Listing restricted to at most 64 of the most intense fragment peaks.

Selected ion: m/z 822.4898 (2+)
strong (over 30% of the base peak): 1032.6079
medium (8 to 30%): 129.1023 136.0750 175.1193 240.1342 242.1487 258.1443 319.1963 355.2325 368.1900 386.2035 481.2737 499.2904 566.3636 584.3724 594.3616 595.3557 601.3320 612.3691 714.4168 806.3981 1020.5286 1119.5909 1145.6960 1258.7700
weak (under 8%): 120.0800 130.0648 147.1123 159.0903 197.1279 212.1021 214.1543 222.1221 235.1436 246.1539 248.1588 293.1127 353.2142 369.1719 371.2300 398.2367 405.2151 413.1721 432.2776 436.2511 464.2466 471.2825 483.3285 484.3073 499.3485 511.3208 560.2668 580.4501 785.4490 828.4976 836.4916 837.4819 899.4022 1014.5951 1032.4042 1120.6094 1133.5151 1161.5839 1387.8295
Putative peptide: EKQLLPVYIQIATK
Reliability: almost certain
Elemental formula: C77H130N18O21 | Calculated mass: 1642.9658 Da | Mass error: -0.5 ppm | Observed mass: 1642.965 Da | Order taken from the database: E1-K2, P6-V7, Y8-Q10
Annotated peaks: y1 147.11; y2 248.16; y3 319.20; y4 432.28; y7 836.49; y9 1032.61; y10 1145.70; y11 1258.77; b2 258.14; b3 386.20; b4 499.29; b5 612.37; y1-H2O 129.10; y9-H2O 1014.60; b2-H2O 240.13; b3-H2O 368.19; b3-NH3 369.17; b4-H2O 481.27; b5-H2O 594.36; a5 584.37; int(PV) 197.13; int(QL-CO) 214.15; int(QL) 242.15; int(QLL) 355.23; int(YIQ) 405.22; int(KQLL) 483.33; int(PVYIQ) 601.33; int(PVYIQI) 714.42; imm(Y) 136.08

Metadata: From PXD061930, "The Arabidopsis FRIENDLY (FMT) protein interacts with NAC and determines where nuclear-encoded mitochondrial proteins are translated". This sample is of Arabidopsis thaliana origin. Sample details: material: seedlings; time: 8 days growth, 6 h biotin labelling; medium: liquid medium; extract: streptavidin-purified biotinylated proteins, on-bead trypsin digest. The proteins were cleaved with trypsin. Note that the instrument was Q Exactive Plus.